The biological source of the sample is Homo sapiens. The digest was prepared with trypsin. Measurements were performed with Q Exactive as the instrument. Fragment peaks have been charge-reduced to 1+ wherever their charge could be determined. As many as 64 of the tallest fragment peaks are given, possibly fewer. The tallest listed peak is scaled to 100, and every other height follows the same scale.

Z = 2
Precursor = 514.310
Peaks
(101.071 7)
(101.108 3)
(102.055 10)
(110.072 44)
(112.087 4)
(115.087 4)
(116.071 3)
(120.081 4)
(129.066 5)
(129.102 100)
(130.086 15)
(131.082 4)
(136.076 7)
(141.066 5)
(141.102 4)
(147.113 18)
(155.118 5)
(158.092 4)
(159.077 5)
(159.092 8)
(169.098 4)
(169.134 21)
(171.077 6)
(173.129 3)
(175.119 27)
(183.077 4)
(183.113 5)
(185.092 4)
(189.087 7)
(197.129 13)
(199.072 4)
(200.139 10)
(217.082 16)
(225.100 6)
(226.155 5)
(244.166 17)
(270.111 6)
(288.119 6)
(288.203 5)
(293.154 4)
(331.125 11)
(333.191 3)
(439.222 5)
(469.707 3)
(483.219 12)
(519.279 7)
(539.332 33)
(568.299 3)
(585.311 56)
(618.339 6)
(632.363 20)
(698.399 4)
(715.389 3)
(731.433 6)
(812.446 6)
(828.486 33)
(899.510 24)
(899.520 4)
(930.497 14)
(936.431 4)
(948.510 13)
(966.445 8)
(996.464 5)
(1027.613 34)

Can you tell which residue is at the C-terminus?
It is lysine (K).

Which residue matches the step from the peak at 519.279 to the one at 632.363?
A residue mass of 113.084, that of leucine or isoleucine (L/I), matches the observed gap of 113.084.

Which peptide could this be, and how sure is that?
KAPVISSTPK
How sure: 99%

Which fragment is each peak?
a1 = 101.108, y1-H2O = 129.102, y1-NH3 = 130.086, y1 = 147.113, b2-NH3 = 183.113, b2 = 200.139, y2-H2O = 226.155, y2 = 244.166, y5 = 519.279, y6 = 632.363, y7 = 731.433, y8 = 828.486, y9 = 899.520, p = 1027.613

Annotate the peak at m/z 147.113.
The m/z 147.113 peak is y1, meaning the last residue (K), charge 1+.

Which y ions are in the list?
y1, y2, y5, y6, y7, y8 and y9.